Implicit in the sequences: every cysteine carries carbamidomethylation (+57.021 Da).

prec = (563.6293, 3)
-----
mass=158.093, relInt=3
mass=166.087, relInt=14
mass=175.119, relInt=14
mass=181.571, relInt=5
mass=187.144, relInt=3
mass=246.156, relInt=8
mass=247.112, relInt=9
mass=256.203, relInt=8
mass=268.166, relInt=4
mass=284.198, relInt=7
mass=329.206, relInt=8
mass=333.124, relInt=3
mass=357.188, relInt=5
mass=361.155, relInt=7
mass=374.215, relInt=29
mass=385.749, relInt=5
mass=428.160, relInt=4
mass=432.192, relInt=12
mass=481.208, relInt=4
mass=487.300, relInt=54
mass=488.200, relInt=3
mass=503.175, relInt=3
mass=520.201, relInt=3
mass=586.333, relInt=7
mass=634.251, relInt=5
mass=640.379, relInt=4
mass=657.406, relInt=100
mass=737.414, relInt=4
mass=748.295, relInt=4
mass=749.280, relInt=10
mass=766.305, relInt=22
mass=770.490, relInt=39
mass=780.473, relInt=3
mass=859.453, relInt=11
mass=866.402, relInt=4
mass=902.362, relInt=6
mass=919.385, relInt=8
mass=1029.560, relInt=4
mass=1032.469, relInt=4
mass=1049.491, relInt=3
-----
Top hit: VM(+15.99)NASDDK(+42.01)IK(+42.01)IQAR - 90%
PTMs: oxidation on M2, acetylation on K8 and acetylation on K10 | Elemental formula: C70H121N21O25S | Calculated monoisotopic mass: 1687.8563 Da | Precursor error: +5.8 ppm | Backbone bonds with an ion: 11 of 13 | Source protein: Mannose-6-phosphate isomerase (PMI40, P29952) | Species: Saccharomyces cerevisiae | Precursor neutral mass: 1687.866 Da | Residues the ladder does not order: V1-M2, S5-D6
Annotated peaks:
y1-NH3 158.093
y1 175.119
y2 246.156
b2 247.112
int. K(+42.01)I-CO 256.203
int. K(+42.01)I 284.198
y5 2+ 329.206
int. M(+15.99)NA 333.124
y3-NH3 357.188
b3 361.155
y3 374.215
y6 2+ 385.749
b4 432.192
y4 487.300
int. SDDK(+42.01) 488.200
b6 634.251
y5-NH3 640.379
y5 657.406
b7 749.280
y6 770.490
b8-NH3 902.362
b8 919.385
b9 1032.469

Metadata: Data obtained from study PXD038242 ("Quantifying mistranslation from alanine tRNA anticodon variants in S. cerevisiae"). Sample: Saccharomyces cerevisiae. Bead-beating lysis, reduction/alkylation, LysC digestion (or Sulfo-NHS acetylation plus trypsin for Lys variants), C18 stage-tip desalting; C18 nanoLC 95-min gradient, Orbitrap Eclipse data-dependent HCD MS/MS. Sample conditions: material: cells; medium: medium lacking leucine and uracil. enzyme=trypsin. For these measurements the instrument was Orbitrap Eclipse and fragmentation was done by HCD.